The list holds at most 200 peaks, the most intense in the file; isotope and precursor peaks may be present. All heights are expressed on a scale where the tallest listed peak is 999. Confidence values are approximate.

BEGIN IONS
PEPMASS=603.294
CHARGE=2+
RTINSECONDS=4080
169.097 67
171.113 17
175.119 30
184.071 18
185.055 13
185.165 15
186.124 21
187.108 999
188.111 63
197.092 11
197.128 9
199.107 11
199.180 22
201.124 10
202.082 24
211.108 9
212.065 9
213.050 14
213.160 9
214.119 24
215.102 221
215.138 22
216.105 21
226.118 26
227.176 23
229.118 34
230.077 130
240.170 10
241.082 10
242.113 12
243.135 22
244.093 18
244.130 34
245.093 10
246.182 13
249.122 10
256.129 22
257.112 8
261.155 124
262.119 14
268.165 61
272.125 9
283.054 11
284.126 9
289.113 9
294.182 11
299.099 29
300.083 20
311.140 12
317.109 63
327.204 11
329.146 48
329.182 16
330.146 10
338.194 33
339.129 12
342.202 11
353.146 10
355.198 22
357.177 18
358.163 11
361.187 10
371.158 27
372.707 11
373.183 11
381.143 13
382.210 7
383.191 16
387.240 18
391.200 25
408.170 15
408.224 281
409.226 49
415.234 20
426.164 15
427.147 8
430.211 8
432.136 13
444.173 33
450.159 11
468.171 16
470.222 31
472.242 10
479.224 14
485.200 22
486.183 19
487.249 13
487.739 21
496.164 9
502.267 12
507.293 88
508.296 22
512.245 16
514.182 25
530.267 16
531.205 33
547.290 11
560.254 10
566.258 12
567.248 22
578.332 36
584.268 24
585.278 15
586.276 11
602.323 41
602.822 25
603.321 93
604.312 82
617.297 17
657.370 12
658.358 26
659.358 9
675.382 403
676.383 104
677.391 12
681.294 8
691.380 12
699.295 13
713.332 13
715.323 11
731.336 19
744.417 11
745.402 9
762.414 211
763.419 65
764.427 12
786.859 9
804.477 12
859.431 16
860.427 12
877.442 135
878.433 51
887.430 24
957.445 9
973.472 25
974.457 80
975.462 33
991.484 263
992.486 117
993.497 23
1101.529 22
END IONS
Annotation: [(261.16, "y2"), (408.22, "y3"), (507.29, "y4"), (578.33, "y5"), (675.38, "y6"), (338.19, "y6++"), (762.41, "y7"), (877.44, "y8"), (991.48, "y9"), (215.10, "b2"), (329.15, "b3"), (444.17, "b4"), (531.21, "b5"), (699.30, "b7"), (244.13, "y2-NH3"), (391.20, "y3-NH3"), (658.36, "y6-NH3"), (372.71, "y7-H2O++"), (859.43, "y8-H2O"), (973.47, "y9-H2O"), (974.46, "y9-NH3"), (197.09, "b2-H2O"), (426.16, "b4-H2O"), (427.15, "b4-NH3"), (514.18, "b5-NH3"), (187.11, "a2"), (169.10, "PA internal"), (171.11, "AV internal"), (186.12, "VN-CO internal"), (202.08, "ND-CO internal"), (214.12, "VN internal"), (230.08, "ND internal"), (256.13, "SPA internal"), (262.12, "FN internal"), (268.17, "PAV internal"), (299.10, "NDS-H2O internal"), (317.11, "NDS internal"), (355.20, "SPAV internal"), (361.19, "VFN internal"), (371.16, "DSPA internal"), (415.23, "PAVF internal"), (188.11, "a2 M+1"), (216.11, "b2 M+1"), (330.15, "b3 M+1"), (409.23, "y3 M+1"), (508.30, "y4 M+1"), (659.36, "y6-NH3 M+1"), (676.38, "y6 M+1"), (677.39, "y6 M+2"), (763.42, "y7 M+1"), (764.43, "y7 M+2"), (975.46, "y9-NH3 M+1"), (992.49, "y9 M+1"), (993.50, "y9 M+2")]
Rank 1: DVNDSPAVFNK, 99%
PTMs: none
Molecular formula: C52H80N14O19
Calculated mass: 1204.5724 Da
Share of listed intensity explained: 75%
Protein: Glutamate--tRNA ligase (gltX, O67271)
Protein positions: 297-307
Taxon: Aquifex aeolicus
Precursor neutral mass: 1204.573 Da
Order not fixed by the main ion series: D1-V2, N10-K11

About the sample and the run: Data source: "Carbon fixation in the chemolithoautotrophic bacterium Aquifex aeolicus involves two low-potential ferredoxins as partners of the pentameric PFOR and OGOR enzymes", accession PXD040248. Taxon: Aquifex aeolicus. Recorded for this sample: strain: VF5; material: cells; medium: SME mineral medium with thiosulfate under H2/CO2; time: late exponential phase; extract: total protein extract (5% SDS), S-Trap digestion. Protease: trypsin. Acquired on Q Exactive with HCD.